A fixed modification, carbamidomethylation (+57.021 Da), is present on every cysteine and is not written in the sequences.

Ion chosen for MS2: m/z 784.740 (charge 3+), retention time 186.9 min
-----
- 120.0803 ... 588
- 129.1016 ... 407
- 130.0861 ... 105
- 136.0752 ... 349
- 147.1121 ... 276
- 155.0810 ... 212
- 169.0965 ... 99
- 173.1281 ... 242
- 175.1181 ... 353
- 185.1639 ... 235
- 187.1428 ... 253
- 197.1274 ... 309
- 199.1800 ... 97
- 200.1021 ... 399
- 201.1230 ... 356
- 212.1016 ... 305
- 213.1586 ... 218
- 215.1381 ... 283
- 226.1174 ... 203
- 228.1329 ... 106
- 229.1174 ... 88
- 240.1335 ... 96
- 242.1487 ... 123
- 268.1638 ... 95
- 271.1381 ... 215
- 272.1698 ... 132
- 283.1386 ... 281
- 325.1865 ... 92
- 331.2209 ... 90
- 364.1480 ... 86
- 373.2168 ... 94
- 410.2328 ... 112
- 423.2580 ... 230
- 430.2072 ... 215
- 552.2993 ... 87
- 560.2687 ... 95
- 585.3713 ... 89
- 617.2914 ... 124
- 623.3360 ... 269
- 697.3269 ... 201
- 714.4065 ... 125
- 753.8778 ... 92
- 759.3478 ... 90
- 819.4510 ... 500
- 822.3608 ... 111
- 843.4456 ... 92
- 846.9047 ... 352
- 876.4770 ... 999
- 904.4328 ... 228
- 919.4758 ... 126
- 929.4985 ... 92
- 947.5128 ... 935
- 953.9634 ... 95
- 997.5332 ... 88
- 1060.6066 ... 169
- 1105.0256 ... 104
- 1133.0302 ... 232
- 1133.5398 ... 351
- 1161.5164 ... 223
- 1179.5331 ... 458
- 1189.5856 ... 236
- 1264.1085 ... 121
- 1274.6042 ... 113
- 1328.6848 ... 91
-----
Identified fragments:
147.1121 → y1
423.2580 → y3
552.2993 → y4
623.3360 → y5
819.4510 → y7
410.2328 → y7²⁺
876.4770 → y8
947.5128 → y9
1060.6066 → y10
200.1021 → b3
271.1381 → b4
1179.5331 → b12
129.1016 → y1-H2O
130.0861 → y1-NH3
929.4985 → y9-H2O
1161.5164 → b12-H2O
1274.6042 → b13-H2O
155.0810 → internal GP
169.0965 → internal AP
173.1281 → internal SL-CO
197.1274 → internal PV
201.1230 → internal SL
226.1174 → internal AGP
229.1174 → internal VQ[Deamidated]
240.1335 → internal AAP
242.1487 → internal LAG
268.1638 → internal PVA
325.1865 → internal AGPV
364.1480 → internal AEY
560.2687 → internal PYVQ[Deamidated]A
120.0803 → F immonium
136.0752 → Y immonium
Leading candidate: AGAAPYVQ[Deamidated]AFDSLLAGPVAEYLK (confidence 98%)
Modified residues: deamidation on Q8 | Calculated monoisotopic mass: 2351.2049 Da | Explained intensity: 61% | Backbone bonds with an ion: 11 of 22 | From protein: Adenylyl cyclase-associated protein 1 (CAP1, Q01518) | Residues: 38-60 | Organism: Homo sapiens | Neutral mass: 2351.198 Da | Residues the ladder does not order: A1-A3, P5-S12, P17-V18, Y21-L22

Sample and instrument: This one is from Homo sapiens. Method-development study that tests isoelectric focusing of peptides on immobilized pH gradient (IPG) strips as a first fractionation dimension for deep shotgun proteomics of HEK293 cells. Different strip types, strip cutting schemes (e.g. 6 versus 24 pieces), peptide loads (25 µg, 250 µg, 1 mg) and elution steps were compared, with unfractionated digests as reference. The sample: run type: fraction series; strain: HEK293; material: cells; dose: 1 mg peptide; fraction: 02. The digesting enzyme was trypsin. The experiment used HCD for fragmentation.